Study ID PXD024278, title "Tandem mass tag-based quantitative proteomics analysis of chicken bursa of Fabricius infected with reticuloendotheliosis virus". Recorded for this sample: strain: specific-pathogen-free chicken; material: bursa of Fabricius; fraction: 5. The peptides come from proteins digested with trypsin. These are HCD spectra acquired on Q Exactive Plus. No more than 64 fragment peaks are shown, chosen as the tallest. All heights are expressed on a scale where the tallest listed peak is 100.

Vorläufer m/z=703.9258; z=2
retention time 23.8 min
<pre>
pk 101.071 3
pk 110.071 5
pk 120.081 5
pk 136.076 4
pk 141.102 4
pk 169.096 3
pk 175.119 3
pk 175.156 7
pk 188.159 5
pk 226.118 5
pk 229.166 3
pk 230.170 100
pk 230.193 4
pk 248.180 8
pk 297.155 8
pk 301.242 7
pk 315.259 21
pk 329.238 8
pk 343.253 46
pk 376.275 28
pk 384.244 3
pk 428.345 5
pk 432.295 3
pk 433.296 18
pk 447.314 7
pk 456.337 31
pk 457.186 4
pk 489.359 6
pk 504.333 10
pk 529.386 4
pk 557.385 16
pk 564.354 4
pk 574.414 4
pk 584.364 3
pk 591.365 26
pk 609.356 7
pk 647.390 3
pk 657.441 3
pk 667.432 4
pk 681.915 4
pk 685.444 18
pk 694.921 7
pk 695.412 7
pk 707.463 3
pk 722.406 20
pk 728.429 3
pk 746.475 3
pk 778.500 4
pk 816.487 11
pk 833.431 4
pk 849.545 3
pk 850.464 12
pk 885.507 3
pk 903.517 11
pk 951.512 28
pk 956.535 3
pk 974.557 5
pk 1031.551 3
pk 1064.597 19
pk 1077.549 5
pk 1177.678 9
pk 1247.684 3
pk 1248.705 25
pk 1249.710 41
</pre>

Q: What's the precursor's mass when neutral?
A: First m/z − 1.00728, then × 2: 1405.837 Da.

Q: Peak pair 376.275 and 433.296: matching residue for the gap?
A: Gap: 57.021 | Match: glycine (G) | Residue mass: 57.021

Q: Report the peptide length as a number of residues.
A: Number of residues: 9.

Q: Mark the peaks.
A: {"101.071": "Imm-Q", "230.170": "cleaved tag", "315.259": "a_1", "343.253": "b_1", "376.275": "y_1", "428.345": "a_2", "433.296": "y_2", "456.337": "b_2", "504.333": "y_3", "529.386": "a_3", "557.385": "b_3", "591.365": "y_4", "667.432": "b_4-H2O", "685.444": "b_4", "694.921": "parent-H2O(2+)", "695.412": "parent-NH3(2+)", "722.406": "y_5", "816.487": "b_5", "833.431": "y_6-NH3", "850.464": "y_6", "885.507": "b_6-H2O", "903.517": "b_6", "951.512": "y_7", "956.535": "b_7-H2O", "974.557": "b_7", "1064.597": "y_8"}

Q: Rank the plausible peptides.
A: [TMT6plex]-LLTQMSAGK[TMT6plex], probability 0.99

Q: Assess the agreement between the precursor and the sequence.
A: Since the calculated m/z is 703.9257, the error works out to +0.1 ppm.

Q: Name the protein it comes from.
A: Trafficking protein particle complex subunit 6B (TRAPPC6A, A0A8V0XSI5), residues 101 to 109.